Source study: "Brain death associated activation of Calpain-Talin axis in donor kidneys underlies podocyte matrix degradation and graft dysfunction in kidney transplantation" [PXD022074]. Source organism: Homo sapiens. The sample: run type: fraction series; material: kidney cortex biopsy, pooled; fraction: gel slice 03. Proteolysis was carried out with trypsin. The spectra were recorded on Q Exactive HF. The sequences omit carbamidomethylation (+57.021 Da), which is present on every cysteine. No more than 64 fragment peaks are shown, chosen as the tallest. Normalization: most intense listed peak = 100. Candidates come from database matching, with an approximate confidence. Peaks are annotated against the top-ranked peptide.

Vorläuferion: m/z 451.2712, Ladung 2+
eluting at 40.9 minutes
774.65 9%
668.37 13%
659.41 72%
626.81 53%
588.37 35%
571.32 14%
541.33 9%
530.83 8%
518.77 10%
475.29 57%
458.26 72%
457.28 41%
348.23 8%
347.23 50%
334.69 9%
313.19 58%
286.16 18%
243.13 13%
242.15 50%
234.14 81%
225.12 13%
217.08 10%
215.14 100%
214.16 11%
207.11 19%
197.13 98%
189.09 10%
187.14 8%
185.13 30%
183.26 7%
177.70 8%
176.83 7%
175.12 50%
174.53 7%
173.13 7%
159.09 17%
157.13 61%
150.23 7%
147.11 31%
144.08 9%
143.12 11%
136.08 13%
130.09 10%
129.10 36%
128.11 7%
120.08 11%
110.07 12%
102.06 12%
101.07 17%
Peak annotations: 147.11: y1+; 234.14: y2+; 347.23: y3+; 475.29: y4+; 588.37: y5+; 659.41: y6+; 243.13: b2+; 129.10: y1-H2O+; 130.09: y1-NH3+; 457.28: y4-H2O+; 458.26: y4-NH3+; 225.12: b2-H2O+; 102.06: a1+; 215.14: a2+; 157.13: int LA-CO; 185.13: int LA; 214.16: int IQ-CO; 242.15: int IQ; 313.19: int AIQ; 101.07: immonium Q
Top candidate: ELAIQISK (confidence 0.99)
Modifications: none | Chemical formula: C40H72N10O13 | Theoretical neutral mass: 900.5280 Da | Mass error: -0.2 ppm | Matched intensity: 65% | Taxon: Homo sapiens | Measured neutral mass: 900.528 Da